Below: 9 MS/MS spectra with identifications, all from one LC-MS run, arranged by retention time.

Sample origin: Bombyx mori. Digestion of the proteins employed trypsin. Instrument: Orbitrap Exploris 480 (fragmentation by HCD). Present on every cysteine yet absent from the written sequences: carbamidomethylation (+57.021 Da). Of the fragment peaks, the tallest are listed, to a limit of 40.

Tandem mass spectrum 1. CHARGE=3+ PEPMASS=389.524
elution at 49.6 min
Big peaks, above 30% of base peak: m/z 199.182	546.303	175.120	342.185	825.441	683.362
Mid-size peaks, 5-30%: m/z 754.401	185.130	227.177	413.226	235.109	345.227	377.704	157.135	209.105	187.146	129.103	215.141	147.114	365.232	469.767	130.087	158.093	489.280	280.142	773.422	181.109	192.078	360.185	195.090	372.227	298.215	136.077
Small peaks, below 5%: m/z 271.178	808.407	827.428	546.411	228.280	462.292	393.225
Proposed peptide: MDFSSHTTLK [0.90]
Formula: C50H79N13O17S
Matched intensity: 6%
Bonds covered: 3 of 9
Source protein: Ferritin (732949, Q1HQ02)
Protein's organism: Bombyx mori
Precursor neutral mass: 1165.550 Da
Order taken from the database: M1-F3, S4-H6, T7-L9
Annotated peaks: 129.103 = y1-H2O | 130.087 = y1-NH3 | 147.114 = y1 | 462.292 = y4 | 773.422 = y7

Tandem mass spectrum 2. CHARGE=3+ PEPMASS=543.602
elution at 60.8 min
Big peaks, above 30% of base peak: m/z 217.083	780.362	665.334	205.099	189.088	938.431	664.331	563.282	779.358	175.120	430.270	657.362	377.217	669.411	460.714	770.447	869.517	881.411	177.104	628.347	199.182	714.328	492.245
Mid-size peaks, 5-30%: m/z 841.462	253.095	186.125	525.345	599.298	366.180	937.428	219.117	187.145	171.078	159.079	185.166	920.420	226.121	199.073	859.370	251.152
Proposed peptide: IDHLIEGHDYNFR [0.90]
Formula: C73H105N21O22
Matched intensity: 8%
Bonds covered: 4 of 12
Precursor neutral mass: 1627.784 Da
Order taken from the database: I1-H3, L4-H8, Y10-F12
Annotated peaks: 175.120 = y1 | 366.180 = b3 | 599.298 = y4 | 714.328 = y5

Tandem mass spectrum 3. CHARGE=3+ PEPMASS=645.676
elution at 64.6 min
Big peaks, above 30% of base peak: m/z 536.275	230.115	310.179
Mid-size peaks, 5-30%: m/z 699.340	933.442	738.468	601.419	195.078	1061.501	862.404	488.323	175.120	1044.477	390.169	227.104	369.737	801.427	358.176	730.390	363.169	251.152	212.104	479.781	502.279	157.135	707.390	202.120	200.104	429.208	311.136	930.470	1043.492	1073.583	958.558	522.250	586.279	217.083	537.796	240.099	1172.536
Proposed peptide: LHLQSQLNAEAEVQAQR [0.90]
Formula: C81H135N27O28
Matched intensity: 12%
Bonds covered: 7 of 16
Precursor neutral mass: 1934.006 Da
Order taken from the database: L1-H2, L3-Q6, L7-A9, E12-V13, Q14-Q16
Annotated peaks: 175.120 = y1 | 251.152 = b2 | 502.279 = y4 | 707.390 = b6 | 730.390 = y6 | 801.427 = y7 | 930.470 = y8

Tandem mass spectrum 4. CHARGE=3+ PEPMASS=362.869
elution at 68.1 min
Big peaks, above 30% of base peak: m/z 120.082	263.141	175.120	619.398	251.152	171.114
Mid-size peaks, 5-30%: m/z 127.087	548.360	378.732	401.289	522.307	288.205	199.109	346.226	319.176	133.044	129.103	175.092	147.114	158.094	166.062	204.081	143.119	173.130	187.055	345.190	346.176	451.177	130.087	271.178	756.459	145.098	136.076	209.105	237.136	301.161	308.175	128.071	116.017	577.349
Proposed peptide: CAVHAFLLR [0.99]
Formula: C49H79N15O11S
Matched intensity: 54%
Bonds covered: 6 of 8
Source protein: Eukaryotic translation initiation factor 4E transporter-like (A0A8R2QZT8)
Protein's organism: Bombyx mori
Precursor neutral mass: 1085.585 Da
Order taken from the database: C1-V3
Annotated peaks: 120.082 = F immonium | 133.044 = a1 | 143.119 = int AV-CO | 158.094 = y1-NH3 | 171.114 = int AV | 175.120 = y1 | 204.081 = a2 | 209.105 = int HA | 237.136 = int VH | 271.178 = y2-NH3 | 288.205 = y2 | 308.175 = int AVH | 378.732 = y6(2+) | 401.289 = y3 | 548.360 = y4 | 619.398 = y5 | 756.459 = y6

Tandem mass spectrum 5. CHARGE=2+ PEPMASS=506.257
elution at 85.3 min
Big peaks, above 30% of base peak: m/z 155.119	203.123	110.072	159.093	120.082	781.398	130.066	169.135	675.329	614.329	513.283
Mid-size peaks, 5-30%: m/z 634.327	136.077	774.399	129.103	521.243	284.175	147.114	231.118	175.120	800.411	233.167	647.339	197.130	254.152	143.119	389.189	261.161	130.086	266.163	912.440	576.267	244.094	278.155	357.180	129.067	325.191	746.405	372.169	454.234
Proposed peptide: VMFLDQMK [0.99]
Formula: C45H74N10O12S2
Matched intensity: 35%
Bonds covered: 6 of 7
Source protein: Eukaryotic initiation factor 5C (778502, A0FDQ2)
Protein's organism: Bombyx mori
Precursor neutral mass: 1010.499 Da
Order taken from the database: D5-Q6
Annotated peaks: 120.082 = F immonium | 129.103 = y1-H2O | 130.086 = y1-NH3 | 147.114 = y1 | 203.123 = a2 | 231.118 = b2 | 278.155 = y2 | 357.180 = int LDQ | 389.189 = y3-NH3 | 521.243 = y4 | 634.327 = y5 | 781.398 = y6 | 912.440 = y7

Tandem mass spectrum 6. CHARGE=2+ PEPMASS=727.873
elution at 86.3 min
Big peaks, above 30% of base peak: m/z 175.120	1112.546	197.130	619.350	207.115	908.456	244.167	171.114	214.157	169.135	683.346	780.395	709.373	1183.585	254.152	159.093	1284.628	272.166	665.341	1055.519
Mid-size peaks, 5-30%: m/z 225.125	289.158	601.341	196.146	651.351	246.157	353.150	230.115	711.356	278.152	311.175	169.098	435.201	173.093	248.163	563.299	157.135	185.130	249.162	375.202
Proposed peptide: AVTAGFQEYIEAR [0.99]
Formula: C65H99N17O21
Matched intensity: 49%
Bonds covered: 10 of 12
Source protein: Translin-associated protein X (A0A8R2AMR5)
Protein's organism: Bombyx mori
Precursor neutral mass: 1453.731 Da
Order taken from the database: A1-V2, Y9-I10
Annotated peaks: 171.114 = b2 | 173.093 = int TA | 175.120 = y1 | 230.115 = int TAG | 244.167 = a3 | 246.157 = y2 | 254.152 = b3-H2O | 272.166 = b3 | 375.202 = y3 | 651.351 = y5 | 683.346 = y12-H2O(2+) | 780.395 = y6 | 908.456 = y7 | 1055.519 = y8 | 1112.546 = y9 | 1183.585 = y10 | 1284.628 = y11

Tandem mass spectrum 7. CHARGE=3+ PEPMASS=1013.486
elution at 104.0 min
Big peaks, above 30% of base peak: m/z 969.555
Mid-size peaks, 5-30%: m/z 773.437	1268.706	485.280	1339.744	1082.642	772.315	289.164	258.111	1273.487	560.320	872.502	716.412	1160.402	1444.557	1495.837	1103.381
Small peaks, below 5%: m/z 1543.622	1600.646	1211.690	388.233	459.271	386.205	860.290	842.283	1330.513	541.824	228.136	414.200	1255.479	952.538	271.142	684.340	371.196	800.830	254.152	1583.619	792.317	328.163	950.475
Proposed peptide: YGDGCGSYGGEGIGNVGVAGELPVGGVTAVGGR [0.99]
Formula: C128H200N38O46S
Matched intensity: 91%
Bonds covered: 20 of 32
Precursor neutral mass: 3037.436 Da
Order taken from the database: Y1-Y8, G9-E11, G26-V27, G31-R33
Annotated peaks: 228.136 = int GIG | 254.152 = int PVG | 258.111 = int AGE | 271.142 = int GNV | 289.164 = y3 | 328.163 = int GNVG | 371.196 = int AGEL | 388.233 = y4 | 459.271 = y5 | 485.280 = y11(2+) | 541.824 = y12(2+) | 560.320 = y6 | 716.412 = y8 | 773.437 = y9 | 842.283 = b8-H2O | 860.290 = b8 | 872.502 = y10 | 969.555 = y11 | 1082.642 = y12 | 1103.381 = b11 | 1160.402 = b12 | 1211.690 = y13 | 1255.479 = b13-H2O | 1268.706 = y14 | 1273.487 = b13 | 1330.513 = b14 | 1339.744 = y15 | 1444.557 = b15 | 1495.837 = y17 | 1543.622 = b16 | 1583.619 = b17-NH3 | 1600.646 = b17

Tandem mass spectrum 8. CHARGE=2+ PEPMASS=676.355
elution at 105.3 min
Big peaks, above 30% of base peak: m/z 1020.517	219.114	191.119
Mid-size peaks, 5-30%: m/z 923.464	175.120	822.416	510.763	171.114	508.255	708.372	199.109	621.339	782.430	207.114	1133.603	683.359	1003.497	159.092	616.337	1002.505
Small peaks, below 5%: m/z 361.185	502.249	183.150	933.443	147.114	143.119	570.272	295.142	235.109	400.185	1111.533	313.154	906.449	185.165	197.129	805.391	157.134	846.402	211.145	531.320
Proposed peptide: FALPTNSLFADR [0.99]
Formula: C62H94N16O18
Matched intensity: 85%
Bonds covered: 9 of 11
Precursor neutral mass: 1350.695 Da
Order taken from the database: F1-A2, A10-D11
Annotated peaks: 171.114 = int PT-CO | 175.120 = y1 | 183.150 = int LP-CO | 191.119 = a2 | 199.109 = int PT | 211.145 = int LP | 219.114 = b2 | 295.142 = int PTN-H2O | 313.154 = int PTN | 361.185 = y3 | 400.185 = int PTNS | 502.249 = y9-NH3(2+) | 508.255 = y4 | 510.763 = y9(2+) | 621.339 = y5 | 708.372 = y6 | 805.391 = y7-NH3 | 822.416 = y7 | 923.464 = y8 | 1002.505 = y9-H2O | 1003.497 = y9-NH3 | 1020.517 = y9 | 1133.603 = y10

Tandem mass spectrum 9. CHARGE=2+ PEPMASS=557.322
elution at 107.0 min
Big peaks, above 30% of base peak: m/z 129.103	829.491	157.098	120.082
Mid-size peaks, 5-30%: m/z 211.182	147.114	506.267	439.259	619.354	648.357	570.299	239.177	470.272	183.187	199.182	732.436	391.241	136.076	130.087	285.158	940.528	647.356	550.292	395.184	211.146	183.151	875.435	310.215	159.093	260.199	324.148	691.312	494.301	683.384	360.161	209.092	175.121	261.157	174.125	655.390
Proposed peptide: GVQPLLDMLK [0.99]
Formula: C50H88N12O14S
Matched intensity: 63%
Bonds covered: 8 of 9
Precursor neutral mass: 1112.629 Da
Order taken from the database: G1-V2
Annotated peaks: 129.103 = a2 | 130.087 = y1-NH3 | 147.114 = y1 | 157.098 = b2 | 183.151 = int PL-CO | 211.146 = int PL | 260.199 = y2 | 285.158 = b3 | 360.161 = int LDM | 391.241 = y3 | 439.259 = int PLLD | 470.272 = y8-H2O(2+) | 506.267 = y4 | 570.299 = int PLLDM | 619.354 = y5 | 683.384 = int PLLDML | 732.436 = y6 | 829.491 = y7 | 940.528 = y8-NH3